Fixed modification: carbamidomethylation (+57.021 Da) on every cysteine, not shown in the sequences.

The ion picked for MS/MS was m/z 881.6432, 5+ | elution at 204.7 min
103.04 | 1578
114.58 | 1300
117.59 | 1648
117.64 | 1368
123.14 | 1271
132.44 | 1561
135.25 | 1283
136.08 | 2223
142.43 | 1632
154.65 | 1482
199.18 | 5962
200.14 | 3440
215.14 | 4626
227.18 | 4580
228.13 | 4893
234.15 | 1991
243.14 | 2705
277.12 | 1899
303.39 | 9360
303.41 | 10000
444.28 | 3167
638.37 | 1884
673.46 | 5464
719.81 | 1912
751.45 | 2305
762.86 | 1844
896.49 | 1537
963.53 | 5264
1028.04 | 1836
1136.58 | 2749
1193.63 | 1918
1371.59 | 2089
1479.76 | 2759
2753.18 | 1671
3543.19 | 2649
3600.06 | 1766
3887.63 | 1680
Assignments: 199.18 a2 | 963.53 y9 | 227.18 b2 | 444.28 y4 | 1479.76 y14 | 751.45 y7 | 136.08 Y immonium | 234.15 y2 | 1193.63 y11-H2O | 719.81 b12++ | 638.37 y6 | 1028.04 y19++
Candidate: ILSADKNCEYDELIEINLDTLEPHVNGPFTPDLGHPISK (toss-up)

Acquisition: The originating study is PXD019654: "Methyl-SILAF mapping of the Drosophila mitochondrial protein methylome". organism=Drosophila melanogaster. Proteins were cut into peptides with trypsin. Precursors were fragmented using HCD.